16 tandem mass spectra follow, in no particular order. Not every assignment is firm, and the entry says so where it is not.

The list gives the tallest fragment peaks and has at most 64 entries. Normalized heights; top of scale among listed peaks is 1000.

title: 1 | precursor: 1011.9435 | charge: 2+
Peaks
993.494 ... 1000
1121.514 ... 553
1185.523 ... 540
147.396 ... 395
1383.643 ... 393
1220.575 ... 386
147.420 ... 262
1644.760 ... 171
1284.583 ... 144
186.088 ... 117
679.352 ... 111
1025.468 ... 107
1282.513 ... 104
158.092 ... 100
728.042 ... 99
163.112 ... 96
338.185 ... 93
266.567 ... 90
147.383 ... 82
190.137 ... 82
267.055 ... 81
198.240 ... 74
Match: NAEGGFYVC[Carbamidomethyl]QAM[Oxidation]QNVYR
Confidence: 0.90
Calculated mass: 2021.8724 Da | Intensity explained: 46% | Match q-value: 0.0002 | Measured neutral mass: 2021.872 Da
Labelled peaks:
158.092: a2
186.088: b2
338.185: y2
679.352: y5
1025.468: y8
1121.514: y9-CH4SO
1185.523: y9
1284.583: y10
1383.643: y11-CH4SO
1644.760: y14-CH4SO

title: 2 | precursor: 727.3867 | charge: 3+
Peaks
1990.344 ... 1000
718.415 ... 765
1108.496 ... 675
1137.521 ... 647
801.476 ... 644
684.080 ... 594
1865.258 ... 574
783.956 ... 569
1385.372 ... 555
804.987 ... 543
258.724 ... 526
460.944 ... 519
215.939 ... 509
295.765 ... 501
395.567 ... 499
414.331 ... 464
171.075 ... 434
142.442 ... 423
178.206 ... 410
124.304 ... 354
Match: NMVHLAEPTDLQLVLDMIK
Confidence: 0.60
Measured neutral mass: 2179.138 Da
Labelled peaks:
718.415: y6
1108.496: b10

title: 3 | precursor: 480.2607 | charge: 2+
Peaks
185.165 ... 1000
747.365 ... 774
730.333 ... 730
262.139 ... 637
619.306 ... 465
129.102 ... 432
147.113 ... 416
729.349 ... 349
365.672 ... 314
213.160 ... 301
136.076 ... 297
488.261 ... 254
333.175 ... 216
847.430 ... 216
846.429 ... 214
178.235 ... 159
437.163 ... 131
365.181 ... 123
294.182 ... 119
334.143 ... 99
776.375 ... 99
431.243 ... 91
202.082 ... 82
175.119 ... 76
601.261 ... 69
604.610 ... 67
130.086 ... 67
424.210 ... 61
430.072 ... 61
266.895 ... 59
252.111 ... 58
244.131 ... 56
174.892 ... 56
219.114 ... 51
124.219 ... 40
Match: LVQMGHFK
Confidence: 0.99
Calculated mass: 958.5059 Da | Intensity explained: 65% | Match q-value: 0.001 | Measured neutral mass: 958.507 Da
Labelled peaks:
129.102: y1-H2O
130.086: y1-NH3
147.113: y1
185.165: a2
213.160: b2
294.182: y2
365.672: y6-NH3++
431.243: y3
488.261: y4
619.306: y5
730.333: y6-NH3
747.365: y6
846.429: y7
847.430: y7 iso1

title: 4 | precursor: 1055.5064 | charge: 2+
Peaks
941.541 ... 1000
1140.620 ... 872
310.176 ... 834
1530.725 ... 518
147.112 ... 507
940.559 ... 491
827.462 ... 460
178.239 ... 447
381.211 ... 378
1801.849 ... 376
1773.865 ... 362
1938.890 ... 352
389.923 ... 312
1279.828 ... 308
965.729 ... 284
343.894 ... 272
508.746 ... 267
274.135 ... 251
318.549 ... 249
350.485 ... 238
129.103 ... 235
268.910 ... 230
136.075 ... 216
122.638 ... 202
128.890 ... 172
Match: RQAVLC[Carbamidomethyl]VLAENC[Carbamidomethyl]DEAAYK
Confidence: 0.90
Calculated mass: 2108.9983 Da | Intensity explained: 36% | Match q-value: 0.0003 | Measured neutral mass: 2108.998 Da
Labelled peaks:
129.103: y1-H2O
136.075: Y immonium
147.112: y1
310.176: y2
381.211: y3
827.462: b7
1140.620: b10

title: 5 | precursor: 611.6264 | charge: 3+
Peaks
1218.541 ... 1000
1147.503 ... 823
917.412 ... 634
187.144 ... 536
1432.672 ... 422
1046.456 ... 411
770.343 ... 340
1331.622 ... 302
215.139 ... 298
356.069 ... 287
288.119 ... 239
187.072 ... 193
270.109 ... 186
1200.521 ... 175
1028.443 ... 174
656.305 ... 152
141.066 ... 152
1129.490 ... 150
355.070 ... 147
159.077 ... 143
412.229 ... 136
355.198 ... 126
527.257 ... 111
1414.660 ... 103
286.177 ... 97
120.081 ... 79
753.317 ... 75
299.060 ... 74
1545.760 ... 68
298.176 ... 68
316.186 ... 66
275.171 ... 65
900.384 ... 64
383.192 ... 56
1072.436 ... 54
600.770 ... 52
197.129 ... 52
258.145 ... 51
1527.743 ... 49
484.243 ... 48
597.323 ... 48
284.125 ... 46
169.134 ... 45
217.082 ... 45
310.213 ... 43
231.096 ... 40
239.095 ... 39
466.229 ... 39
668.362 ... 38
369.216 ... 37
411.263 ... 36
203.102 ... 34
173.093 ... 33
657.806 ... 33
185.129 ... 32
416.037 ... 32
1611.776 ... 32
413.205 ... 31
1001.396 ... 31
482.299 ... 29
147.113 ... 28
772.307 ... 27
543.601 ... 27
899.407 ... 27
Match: ADTLTLATEFNEDHQK
Confidence: 0.99
Calculated mass: 1831.8588 Da | Intensity explained: 85% | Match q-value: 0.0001 | Organism: Trichoplusia ni | Measured neutral mass: 1831.857 Da
Labelled peaks:
120.081: F immonium
147.113: y1
159.077: a2
173.093: internal AT
185.129: internal LA
187.072: b2
187.144: internal TL-CO
197.129: internal TL-H2O
203.102: internal TE-CO
215.139: internal TL
217.082: internal DT
231.096: internal TE
258.145: y2-NH3
270.109: b3-H2O
275.171: y2
286.177: internal TLA
288.119: b3
298.176: internal TLT-H2O
316.186: internal TLT
383.192: b4-H2O
412.229: y3
484.243: b5-H2O
527.257: y4
597.323: b6-H2O
600.770: y10-H2O++
656.305: y5
657.806: y11-NH3++
668.362: b7-H2O
753.317: y6-NH3
770.343: y6
899.407: y7-H2O
900.384: y7-NH3
917.412: y7
1028.443: y8-H2O
1046.456: y8
1129.490: y9-H2O
1147.503: y9
1200.521: y10-H2O
1218.541: y10
1331.622: y11
1414.660: y12-H2O
1432.672: y12
1527.743: y13-H2O
1545.760: y13

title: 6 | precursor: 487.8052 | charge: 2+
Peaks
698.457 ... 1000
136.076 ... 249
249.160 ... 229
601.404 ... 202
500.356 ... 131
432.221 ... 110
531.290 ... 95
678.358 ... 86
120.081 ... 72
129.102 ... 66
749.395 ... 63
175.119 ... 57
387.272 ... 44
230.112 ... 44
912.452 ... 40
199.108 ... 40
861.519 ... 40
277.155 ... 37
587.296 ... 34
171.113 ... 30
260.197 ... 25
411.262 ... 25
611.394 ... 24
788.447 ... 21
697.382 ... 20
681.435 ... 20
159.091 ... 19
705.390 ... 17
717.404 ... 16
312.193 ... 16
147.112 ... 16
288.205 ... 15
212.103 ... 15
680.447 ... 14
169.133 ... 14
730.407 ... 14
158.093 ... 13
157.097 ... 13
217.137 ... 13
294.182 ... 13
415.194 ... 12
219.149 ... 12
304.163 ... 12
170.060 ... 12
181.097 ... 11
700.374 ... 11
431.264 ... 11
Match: IYPTLVIR
Confidence: 0.99
Calculated mass: 973.5961 Da | Intensity explained: 71% | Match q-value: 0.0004 | Measured neutral mass: 973.596 Da
Labelled peaks:
136.076: Y immonium
158.093: y1-NH3
171.113: internal PT-CO
175.119: y1
181.097: internal PT-H2O
199.108: internal PT
249.160: a2
277.155: b2
288.205: y2
294.182: internal PTL-H2O
312.193: internal PTL
387.272: y3
411.262: internal PTLV
431.264: y7++
500.356: y4
601.404: y5
680.447: y6-H2O
681.435: y6-NH3
698.457: y6
861.519: y7

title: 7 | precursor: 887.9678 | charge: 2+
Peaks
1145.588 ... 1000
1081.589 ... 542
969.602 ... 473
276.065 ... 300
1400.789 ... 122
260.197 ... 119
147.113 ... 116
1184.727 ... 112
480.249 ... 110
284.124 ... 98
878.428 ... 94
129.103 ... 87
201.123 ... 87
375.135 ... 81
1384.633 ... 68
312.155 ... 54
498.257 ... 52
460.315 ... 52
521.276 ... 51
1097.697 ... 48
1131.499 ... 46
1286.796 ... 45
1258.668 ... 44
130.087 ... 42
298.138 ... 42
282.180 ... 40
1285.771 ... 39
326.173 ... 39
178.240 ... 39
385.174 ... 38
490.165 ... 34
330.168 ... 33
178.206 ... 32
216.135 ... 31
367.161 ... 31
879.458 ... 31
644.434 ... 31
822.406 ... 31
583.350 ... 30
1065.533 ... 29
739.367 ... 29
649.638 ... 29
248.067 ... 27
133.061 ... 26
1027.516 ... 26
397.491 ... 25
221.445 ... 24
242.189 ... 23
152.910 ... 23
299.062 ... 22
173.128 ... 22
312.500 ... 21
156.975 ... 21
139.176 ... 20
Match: DC[Carbamidomethyl]VDTSKPIDIASLIK
Confidence: 0.99
Calculated mass: 1773.9183 Da | Intensity explained: 40% | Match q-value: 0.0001 | Organism: Trichoplusia ni | Measured neutral mass: 1773.921 Da
Labelled peaks:
129.103: y1-H2O
130.087: y1-NH3
147.113: y1
242.189: y2-H2O
248.067: a2
260.197: y2
276.065: b2
326.173: internal PID
375.135: b3
460.315: y4
490.165: b4
644.434: y6
879.458: precursor-NH3++
969.602: y9
1097.697: y10
1131.499: b10
1184.727: y11
1285.771: y12
1384.633: b13-H2O
1400.789: y13

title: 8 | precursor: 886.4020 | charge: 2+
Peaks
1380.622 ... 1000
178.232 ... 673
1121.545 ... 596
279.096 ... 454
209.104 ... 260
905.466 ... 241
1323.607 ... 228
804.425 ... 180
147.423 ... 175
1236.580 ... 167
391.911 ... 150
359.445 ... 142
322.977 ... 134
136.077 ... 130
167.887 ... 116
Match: YDIGSDSETNSSVEIR
Confidence: 0.90
Calculated mass: 1770.7908 Da | Intensity explained: 64% | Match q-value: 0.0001 | Measured neutral mass: 1770.789 Da
Labelled peaks:
136.077: Y immonium
279.096: b2
804.425: y7
905.466: y8
1121.545: y10
1236.580: y11
1323.607: y12
1380.622: y13

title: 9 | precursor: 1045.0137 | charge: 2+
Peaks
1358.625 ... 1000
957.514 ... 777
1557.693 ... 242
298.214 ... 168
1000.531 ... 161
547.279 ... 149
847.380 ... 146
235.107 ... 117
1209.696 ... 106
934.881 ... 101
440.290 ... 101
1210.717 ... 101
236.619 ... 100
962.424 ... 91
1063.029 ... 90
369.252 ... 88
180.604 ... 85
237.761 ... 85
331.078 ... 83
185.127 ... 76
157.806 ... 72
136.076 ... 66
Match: ALLAYAQPIADDANDGDSIR
Confidence: 0.90
Calculated mass: 2088.0124 Da | Intensity explained: 53% | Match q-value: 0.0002 | Measured neutral mass: 2088.013 Da
Labelled peaks:
136.076: Y immonium
185.127: b2
235.107: internal AY
298.214: b3
369.252: b4
547.279: y5
847.380: y8
962.424: y9
1358.625: y13
1557.693: y15

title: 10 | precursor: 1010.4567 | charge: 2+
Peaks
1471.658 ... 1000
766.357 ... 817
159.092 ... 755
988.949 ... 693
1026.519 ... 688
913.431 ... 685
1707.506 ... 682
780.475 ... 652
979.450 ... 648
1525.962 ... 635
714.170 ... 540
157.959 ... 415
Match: FSWQDNSELFTSTSNTR
Confidence: 0.90
Calculated mass: 2018.8970 Da | Intensity explained: 48% | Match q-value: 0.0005 | Organism: Trichoplusia ni | Measured neutral mass: 2018.899 Da
Labelled peaks:
159.092: W immonium
766.357: y7
913.431: y8
1026.519: y9
1471.658: y13

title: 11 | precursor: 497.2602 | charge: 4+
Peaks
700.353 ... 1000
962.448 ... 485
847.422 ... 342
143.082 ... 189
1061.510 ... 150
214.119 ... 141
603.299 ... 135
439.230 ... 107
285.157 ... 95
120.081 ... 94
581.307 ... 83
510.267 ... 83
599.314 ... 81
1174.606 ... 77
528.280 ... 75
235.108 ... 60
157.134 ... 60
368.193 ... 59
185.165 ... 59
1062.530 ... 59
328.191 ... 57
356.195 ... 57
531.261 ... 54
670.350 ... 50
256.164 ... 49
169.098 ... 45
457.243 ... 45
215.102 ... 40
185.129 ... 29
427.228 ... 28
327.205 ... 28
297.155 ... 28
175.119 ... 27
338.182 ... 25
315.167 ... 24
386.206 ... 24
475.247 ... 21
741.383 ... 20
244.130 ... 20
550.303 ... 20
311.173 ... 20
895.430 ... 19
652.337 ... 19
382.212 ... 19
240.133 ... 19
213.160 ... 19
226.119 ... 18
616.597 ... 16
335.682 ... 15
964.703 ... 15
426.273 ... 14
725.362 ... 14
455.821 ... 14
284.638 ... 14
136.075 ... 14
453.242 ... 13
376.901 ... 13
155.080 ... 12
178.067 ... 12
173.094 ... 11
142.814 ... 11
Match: AAAAAATAAAALVDFPGAHYR
Confidence: 0.99
Calculated mass: 1985.0119 Da | Intensity explained: 84% | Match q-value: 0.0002 | Organism: Trichoplusia ni | Measured neutral mass: 1985.012 Da
Labelled peaks:
120.081: F immonium
136.075: Y immonium
143.082: b2
155.080: internal PG
157.134: internal AL-CO
173.094: internal AT
175.119: y1
185.129: internal AL
185.165: internal LV-CO
213.160: internal LV
214.119: b3
215.102: internal VD
226.119: internal PGA
244.130: internal AAT
256.164: internal AAL
285.157: b4
315.167: internal AAAT
327.205: internal AAAL
338.182: y2
356.195: b5
427.228: b6
475.247: y3
510.267: b7-H2O
528.280: b7
531.261: y9++
581.307: b8-H2O
599.314: b8
603.299: y5
652.337: b9-H2O
670.350: b9
700.353: y6
741.383: b10
847.422: y7
962.448: y8
1061.510: y9
1174.606: y10

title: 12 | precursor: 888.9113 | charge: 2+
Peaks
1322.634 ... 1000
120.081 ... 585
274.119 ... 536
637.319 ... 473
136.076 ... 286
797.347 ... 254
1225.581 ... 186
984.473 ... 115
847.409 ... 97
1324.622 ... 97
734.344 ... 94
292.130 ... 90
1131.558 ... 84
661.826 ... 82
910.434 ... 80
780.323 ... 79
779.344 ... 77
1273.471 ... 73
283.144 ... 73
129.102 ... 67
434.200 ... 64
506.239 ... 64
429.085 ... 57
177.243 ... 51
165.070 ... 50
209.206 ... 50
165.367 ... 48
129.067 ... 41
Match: GSFYPSDLLC[Carbamidomethyl]PETYK
Confidence: 0.90
Calculated mass: 1775.8076 Da | Intensity explained: 80% | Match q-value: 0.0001 | Organism: Trichoplusia ni | Measured neutral mass: 1775.808 Da
Labelled peaks:
120.081: F immonium
129.102: y1-H2O
136.076: Y immonium
274.119: b3-H2O
292.130: b3
637.319: y5
661.826: y11++
734.344: y12-H2O++
779.344: y6-H2O
780.323: y6-NH3
797.347: y6
910.434: y7
1225.581: y10
1322.634: y11

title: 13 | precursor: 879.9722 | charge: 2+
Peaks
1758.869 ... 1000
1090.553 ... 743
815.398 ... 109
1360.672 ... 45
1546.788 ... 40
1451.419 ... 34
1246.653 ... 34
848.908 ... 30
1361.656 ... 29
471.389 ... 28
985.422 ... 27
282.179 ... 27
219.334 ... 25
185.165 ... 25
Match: IVSVNGVPLENVEYAR
Confidence: 0.90
Calculated mass: 1757.9312 Da | Intensity explained: 42% | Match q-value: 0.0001 | Measured neutral mass: 1757.930 Da
Labelled peaks:
185.165: a2
282.179: b3-H2O
1090.553: y9
1246.653: y11
1360.672: y12
1546.788: y14

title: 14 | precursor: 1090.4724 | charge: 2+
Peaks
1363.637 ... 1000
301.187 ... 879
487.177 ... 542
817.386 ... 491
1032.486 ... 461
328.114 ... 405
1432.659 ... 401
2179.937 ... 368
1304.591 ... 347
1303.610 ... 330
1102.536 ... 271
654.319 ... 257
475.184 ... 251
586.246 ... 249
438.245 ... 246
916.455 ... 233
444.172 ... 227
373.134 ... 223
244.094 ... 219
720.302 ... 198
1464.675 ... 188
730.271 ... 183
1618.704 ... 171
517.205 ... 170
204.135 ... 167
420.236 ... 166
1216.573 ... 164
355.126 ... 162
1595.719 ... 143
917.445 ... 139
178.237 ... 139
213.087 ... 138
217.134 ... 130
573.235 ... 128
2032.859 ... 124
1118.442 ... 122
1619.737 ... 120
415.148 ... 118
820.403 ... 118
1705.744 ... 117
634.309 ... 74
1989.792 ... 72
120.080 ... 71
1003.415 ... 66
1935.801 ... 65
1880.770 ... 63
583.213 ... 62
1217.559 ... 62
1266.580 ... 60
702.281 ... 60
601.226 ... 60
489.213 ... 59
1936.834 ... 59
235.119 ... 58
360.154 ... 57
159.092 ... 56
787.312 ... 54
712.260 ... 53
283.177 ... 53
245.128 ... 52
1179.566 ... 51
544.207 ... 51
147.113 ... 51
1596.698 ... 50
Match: FPDDSWESNWVYSEHPGK
Confidence: 0.99
Calculated mass: 2178.9283 Da | Intensity explained: 53% | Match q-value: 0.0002 | Measured neutral mass: 2178.930 Da
Labelled peaks:
120.080: F immonium
147.113: y1
159.092: W immonium
204.135: y2
213.087: internal PD
217.134: a2
235.119: internal HP
245.128: b2
283.177: y3-H2O
301.187: y3
328.114: internal PDD
360.154: b3
415.148: internal PDDS
420.236: y4-H2O
438.245: y4
475.184: b4
517.205: internal WESN
544.207: b5-H2O
601.226: internal PDDSW
654.319: y6
730.271: b6-H2O
817.386: y7
916.455: y8
1102.536: y9
1216.573: y10
1303.610: y11
1432.659: y12
1618.704: y13
1705.744: y14
1935.801: y16
2032.859: y17
2179.937: precursor

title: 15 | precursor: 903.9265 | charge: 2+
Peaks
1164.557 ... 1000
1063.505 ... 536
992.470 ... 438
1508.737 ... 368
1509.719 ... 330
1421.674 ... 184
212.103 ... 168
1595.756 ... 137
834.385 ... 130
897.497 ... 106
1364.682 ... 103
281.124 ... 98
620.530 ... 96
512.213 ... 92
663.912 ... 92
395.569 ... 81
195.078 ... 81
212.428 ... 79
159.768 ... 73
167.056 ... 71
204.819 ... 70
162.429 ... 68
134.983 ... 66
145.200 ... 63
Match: NPSSGSLTASASEGGSLER
Confidence: 0.90
Calculated mass: 1805.8391 Da | Intensity explained: 74% | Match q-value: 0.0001 | Organism: Trichoplusia ni | Measured neutral mass: 1805.838 Da
Labelled peaks:
195.078: b2-NH3
212.103: b2
281.124: b3-H2O
512.213: b6-H2O
834.385: y8
992.470: y10
1063.505: y11
1164.557: y12
1364.682: y14
1421.674: y15
1508.737: y16
1595.756: y17

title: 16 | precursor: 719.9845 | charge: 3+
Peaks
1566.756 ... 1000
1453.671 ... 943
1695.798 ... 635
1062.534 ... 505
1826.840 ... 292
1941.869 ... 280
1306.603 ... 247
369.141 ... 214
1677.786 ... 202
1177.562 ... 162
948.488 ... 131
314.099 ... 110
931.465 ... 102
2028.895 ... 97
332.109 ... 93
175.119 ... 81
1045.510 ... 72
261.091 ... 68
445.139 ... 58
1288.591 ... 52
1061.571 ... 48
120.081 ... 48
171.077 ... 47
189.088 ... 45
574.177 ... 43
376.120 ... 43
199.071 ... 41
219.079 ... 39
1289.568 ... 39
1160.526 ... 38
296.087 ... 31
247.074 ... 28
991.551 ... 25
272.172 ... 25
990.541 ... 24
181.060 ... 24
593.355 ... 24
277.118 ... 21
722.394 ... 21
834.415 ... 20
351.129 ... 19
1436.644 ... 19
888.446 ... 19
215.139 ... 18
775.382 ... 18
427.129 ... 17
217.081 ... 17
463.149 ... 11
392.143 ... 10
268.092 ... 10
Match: ESDMELFEDNPEEYVRR
Confidence: 0.99
Calculated mass: 2156.9321 Da | Intensity explained: 91% | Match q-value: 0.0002 | Measured neutral mass: 2156.932 Da
Labelled peaks:
120.081: F immonium
175.119: y1
189.088: a2
199.071: b2-H2O
217.081: b2
219.079: internal DM-CO
247.074: internal DM
261.091: internal ME
277.118: internal FE
314.099: b3-H2O
332.109: b3
376.120: internal DME
392.143: internal FED
445.139: b4-H2O
463.149: b4
574.177: b5-H2O
593.355: y4
722.394: y5
834.415: y6-NH3
931.465: y7-NH3
948.488: y7
1045.510: y8-NH3
1062.534: y8
1160.526: y9-NH3
1177.562: y9
1288.591: y10-H2O
1289.568: y10-NH3
1306.603: y10
1436.644: y11-NH3
1453.671: y11
1566.756: y12
1677.786: y13-H2O
1695.798: y13
1826.840: y14
1941.869: y15
2028.895: y16

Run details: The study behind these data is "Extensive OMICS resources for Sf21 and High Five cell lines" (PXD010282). Species listed for the study: Spodoptera frugiperda and Trichoplusia ni. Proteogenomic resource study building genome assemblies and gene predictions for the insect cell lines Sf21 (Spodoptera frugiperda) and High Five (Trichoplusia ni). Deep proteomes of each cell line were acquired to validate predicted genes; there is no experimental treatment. The digestion used trypsin. Where isotope peaks gave a fragment's charge, it was converted to its singly charged m/z.